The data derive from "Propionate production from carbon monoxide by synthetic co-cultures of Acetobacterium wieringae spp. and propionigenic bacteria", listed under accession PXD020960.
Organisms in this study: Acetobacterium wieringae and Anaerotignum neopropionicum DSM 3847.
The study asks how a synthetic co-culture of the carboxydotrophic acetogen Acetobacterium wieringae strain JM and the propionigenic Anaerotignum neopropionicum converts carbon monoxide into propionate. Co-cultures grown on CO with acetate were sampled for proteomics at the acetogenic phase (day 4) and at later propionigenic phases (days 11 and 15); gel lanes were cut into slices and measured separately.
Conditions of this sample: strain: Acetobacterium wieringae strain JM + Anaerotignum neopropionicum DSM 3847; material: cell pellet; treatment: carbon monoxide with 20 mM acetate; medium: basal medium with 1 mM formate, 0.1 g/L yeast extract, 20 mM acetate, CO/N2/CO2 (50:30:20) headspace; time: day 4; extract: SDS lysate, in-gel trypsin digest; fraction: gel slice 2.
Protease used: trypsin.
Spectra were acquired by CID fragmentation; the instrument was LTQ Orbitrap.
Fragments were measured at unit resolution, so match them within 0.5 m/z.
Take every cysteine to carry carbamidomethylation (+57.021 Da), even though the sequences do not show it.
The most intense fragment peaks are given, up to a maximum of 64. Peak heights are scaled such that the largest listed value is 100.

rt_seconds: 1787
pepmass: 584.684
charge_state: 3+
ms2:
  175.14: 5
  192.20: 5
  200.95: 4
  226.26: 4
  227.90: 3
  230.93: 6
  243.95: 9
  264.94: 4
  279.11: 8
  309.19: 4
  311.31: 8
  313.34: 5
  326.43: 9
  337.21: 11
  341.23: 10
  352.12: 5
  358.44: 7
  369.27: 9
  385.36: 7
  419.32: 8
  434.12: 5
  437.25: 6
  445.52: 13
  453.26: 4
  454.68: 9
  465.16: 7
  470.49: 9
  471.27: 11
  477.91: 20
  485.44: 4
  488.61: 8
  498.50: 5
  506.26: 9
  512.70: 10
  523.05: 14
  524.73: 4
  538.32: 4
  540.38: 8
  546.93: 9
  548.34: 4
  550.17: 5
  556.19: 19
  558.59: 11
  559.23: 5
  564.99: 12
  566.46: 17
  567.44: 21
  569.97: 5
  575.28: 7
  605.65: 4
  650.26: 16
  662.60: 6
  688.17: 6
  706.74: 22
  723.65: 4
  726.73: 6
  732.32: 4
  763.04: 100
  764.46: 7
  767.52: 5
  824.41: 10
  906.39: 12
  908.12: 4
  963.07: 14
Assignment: NIILIGPTGVGKTEIAR
Probability correct: 0.98
PTMs: none
Share of listed intensity explained: 32%
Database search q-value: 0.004
Assignments: 175.14 (y1) | 313.34 (a3) | 341.23 (b3) | 546.93 (y16^3+) | 564.99 (y11^2+) | 567.44 (b5) | 650.26 (y13^2+) | 706.74 (y14^2+) | 763.04 (y15^2+)